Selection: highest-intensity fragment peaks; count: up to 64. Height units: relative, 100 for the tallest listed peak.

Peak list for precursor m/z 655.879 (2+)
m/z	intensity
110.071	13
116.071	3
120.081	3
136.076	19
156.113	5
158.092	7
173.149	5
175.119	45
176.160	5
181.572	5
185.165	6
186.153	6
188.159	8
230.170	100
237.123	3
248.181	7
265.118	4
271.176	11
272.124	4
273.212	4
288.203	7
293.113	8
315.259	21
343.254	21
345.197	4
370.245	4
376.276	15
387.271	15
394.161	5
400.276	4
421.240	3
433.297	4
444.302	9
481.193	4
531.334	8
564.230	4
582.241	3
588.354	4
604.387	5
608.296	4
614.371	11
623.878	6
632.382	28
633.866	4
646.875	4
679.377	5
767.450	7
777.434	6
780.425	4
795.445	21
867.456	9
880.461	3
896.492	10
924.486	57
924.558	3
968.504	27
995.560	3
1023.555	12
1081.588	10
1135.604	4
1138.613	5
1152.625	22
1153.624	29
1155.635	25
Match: [TMT6plex]-ITSTYEVIR
Match probability: 99%
Lower-ranked matches: -
PTMs: a TMT 6/10/11-plex tag on the N-terminus; Formula: C56[13C]4H100N13[15N]O18; Calculated mass: 1309.7445 Da; Explained intensity: 68%; Cleavages seen: 8 of 8; From protein: Protein piccolo (Pclo, Q9QYX7); Location: 3902-3910; Species: Mus musculus
Peaks accounted for: y_1 = 175.12, y_2 = 288.20, y_3 = 387.27, y_5 = 679.38, y_6 = 780.43, y_7 = 867.46, y_8 = 968.50, b_1 = 343.25, b_2 = 444.30, b_3 = 531.33, b_4 = 632.38, b_5 = 795.45, b_6 = 924.49, b_7 = 1023.56, y_1-NH3 = 158.09, y_2-NH3 = 271.18, y_3-NH3 = 370.25, b_4-H2O = 614.37, b_5-H2O = 777.43, a_1 = 315.26, a_4 = 604.39, a_5 = 767.45, a_6 = 896.49, a_7 = 995.56, precursor-H2O 2+ = 646.88, internal TY-CO = 237.12, internal TY = 265.12, internal YE = 293.11, internal TYE = 394.16, internal STYE = 481.19, immonium Y = 136.08, tag ion = 230.17

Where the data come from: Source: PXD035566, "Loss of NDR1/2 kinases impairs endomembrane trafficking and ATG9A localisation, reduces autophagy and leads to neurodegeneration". Source organism: Mus musculus. Recorded for this sample: strain: C57BL/6J background; material: hippocampus; time: postnatal day 20; extract: total proteome (phospho-enrichment flow-through), high-pH reversed-phase fraction; tmt mix: 5 control and 5 Ndr1/2 double knockout hippocampi; fraction: high-pH fraction 4. Enzyme: trypsin. Instrument: Orbitrap Eclipse; fragmentation: HCD.